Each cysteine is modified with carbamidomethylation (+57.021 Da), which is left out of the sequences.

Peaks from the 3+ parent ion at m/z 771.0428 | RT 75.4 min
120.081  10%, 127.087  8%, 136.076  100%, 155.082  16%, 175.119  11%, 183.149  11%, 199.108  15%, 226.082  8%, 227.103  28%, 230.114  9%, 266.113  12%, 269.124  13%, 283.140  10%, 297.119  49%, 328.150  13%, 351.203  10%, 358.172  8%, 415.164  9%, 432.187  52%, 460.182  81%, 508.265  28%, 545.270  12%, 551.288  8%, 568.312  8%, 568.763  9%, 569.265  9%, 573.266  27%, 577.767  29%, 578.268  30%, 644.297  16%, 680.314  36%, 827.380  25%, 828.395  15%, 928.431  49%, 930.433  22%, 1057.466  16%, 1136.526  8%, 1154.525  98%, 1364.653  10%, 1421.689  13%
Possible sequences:
1) QNAYIATQGPLPETFGDFWR: good
Calculated mass: 2310.1069 Da; Cleavages seen: 9 of 19; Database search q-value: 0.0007; Observed mass: 2310.107 Da; Order not shown by the fragments: Q1-Q8, P10-L11, G16-D17, F18-W19
Ion assignments:
Imm-Y: 136.076
y9: 1154.525
b4-NH3: 460.182
b3-NH3: 297.119
y7: 928.431
y5: 680.314
y9++ M+1: 578.268
y9++: 577.767
y3: 508.265
PE internal: 227.103
b5-NH3: 573.266
y6: 827.380
b9-NH3: 930.433
GP internal: 155.082
b6-NH3: 644.297
y8: 1057.466
PE-CO internal: 199.108
PET internal: 328.150
y12: 1421.689
y1: 175.119
y11: 1364.653
QGP internal: 283.140
Imm-F: 120.081
y9-H2O++ M+1: 569.265
y9-H2O++: 568.763
TQ internal: 230.114
ATQG internal: 358.172
y9-H2O: 1136.526
b2-NH3: 226.082
GP-CO internal: 127.087

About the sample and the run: Organisms in this study: Mus musculus and Rattus norvegicus. Conditions of this sample: genotype: T178B knockdown (shRNA); treatment: affinity purification with anti-PTPRS; method: Q Exactive HF-X, HCD top25. Protease for the digest: trypsin.